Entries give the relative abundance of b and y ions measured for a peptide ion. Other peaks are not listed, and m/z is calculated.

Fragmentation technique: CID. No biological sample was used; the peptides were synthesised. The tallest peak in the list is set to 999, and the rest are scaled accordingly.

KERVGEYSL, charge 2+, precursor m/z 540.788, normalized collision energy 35
219.1339 307 y2+
350.1928 77 b6++
382.1973 154 y3+
414.2459 154 b3+
431.7245 538 b7++
475.2405 999 b8++
513.3143 230 b4+
699.3784 461 b6+
823.4308 230 y7+
862.4418 384 b7+
949.4738 77 b8+
952.4734 384 y8+

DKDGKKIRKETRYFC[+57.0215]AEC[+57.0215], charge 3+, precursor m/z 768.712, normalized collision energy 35
244.1292 36 b2+
359.1561 71 b3+
535.3275 54 b9++
544.2725 54 b5+
599.8488 89 b10++
650.3726 54 b11++
672.3675 71 b6+
682.2921 54 y10++
686.2272 36 y5+
728.4232 71 b12++
760.3427 89 y11++
809.9548 18 b13++
816.8847 161 y12++
849.2906 18 y6+
880.9322 357 y13++
883.4890 36 b14++
941.5527 107 b8+
944.9797 71 y14++
963.5043 36 b15++
973.4904 999 y15++
999.0229 196 b16++
1031.0039 874 y16++
1063.5442 874 b17++
1106.4393 107 y8+
1235.4819 18 y9+
1363.5769 18 y10+

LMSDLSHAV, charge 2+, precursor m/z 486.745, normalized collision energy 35
189.1234 49 y2+
207.1108 219 y4++
245.1318 219 b2+
326.1823 49 y3+
332.1638 97 b3+
392.6866 49 b7++
413.2143 122 y4+
428.2051 195 b8++
430.2025 24 y8++
447.1908 49 b4+
526.2984 49 y5+
560.2748 49 b5+
641.3253 73 y6+
728.3574 999 y7+
784.3658 49 b7+
855.4029 49 b8+
859.3978 24 y8+